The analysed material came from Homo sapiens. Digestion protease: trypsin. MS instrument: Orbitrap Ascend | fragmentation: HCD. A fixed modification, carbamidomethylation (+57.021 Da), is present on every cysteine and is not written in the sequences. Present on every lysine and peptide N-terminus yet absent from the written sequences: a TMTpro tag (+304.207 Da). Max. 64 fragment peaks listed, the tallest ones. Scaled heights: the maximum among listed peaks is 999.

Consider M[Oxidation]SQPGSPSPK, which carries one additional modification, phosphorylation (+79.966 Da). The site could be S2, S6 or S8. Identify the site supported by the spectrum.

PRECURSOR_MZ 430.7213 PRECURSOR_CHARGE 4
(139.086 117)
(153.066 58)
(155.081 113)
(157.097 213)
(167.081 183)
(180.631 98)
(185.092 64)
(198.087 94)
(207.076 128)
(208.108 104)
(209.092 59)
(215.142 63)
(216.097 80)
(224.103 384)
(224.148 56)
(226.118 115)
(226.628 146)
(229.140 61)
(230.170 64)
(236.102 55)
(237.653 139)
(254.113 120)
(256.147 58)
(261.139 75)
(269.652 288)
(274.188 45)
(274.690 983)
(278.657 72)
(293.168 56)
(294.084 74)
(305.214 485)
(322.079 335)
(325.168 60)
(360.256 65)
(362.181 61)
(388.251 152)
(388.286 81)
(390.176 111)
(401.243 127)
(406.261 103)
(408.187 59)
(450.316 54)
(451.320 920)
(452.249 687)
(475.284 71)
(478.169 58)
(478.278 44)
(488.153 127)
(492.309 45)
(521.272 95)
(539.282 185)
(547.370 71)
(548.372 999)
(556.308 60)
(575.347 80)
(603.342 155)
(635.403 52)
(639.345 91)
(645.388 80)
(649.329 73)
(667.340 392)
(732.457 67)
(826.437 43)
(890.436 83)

The peptide is M[Oxidation]SQPGS[Phospho]PSPK, with the modification on S6. y_3 at 635.403 and y_4 at 732.457 will fit S6 but will not fit S8. Putting the modification on S6 matches b_2 at 539.282 and b_3 at 667.340; putting it on S2 does not.

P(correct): 98%
Matched peaks:
m/z 155.081: internal-PG
m/z 157.097: internal-PS-28
m/z 167.081: internal-PS-18
m/z 185.092: internal-PS
m/z 198.087: internal-SQ-18
m/z 216.097: internal-SQ
m/z 226.118: internal-QP
m/z 274.690: y_2^2
m/z 305.214: cleaved tag
m/z 322.079: internal-PGS[Phospho]
m/z 401.243: y_5-98^2
m/z 451.320: y_1
m/z 452.249: b_1
m/z 475.284: b_2-64
m/z 478.278: y_7-98^2
m/z 521.272: b_2-18
m/z 539.282: b_2
m/z 548.372: y_2
m/z 603.342: b_3-64
m/z 635.403: y_3
m/z 639.345: a_3
m/z 649.329: b_3-18
m/z 667.340: b_3
m/z 732.457: y_4
m/z 890.436: b_6-98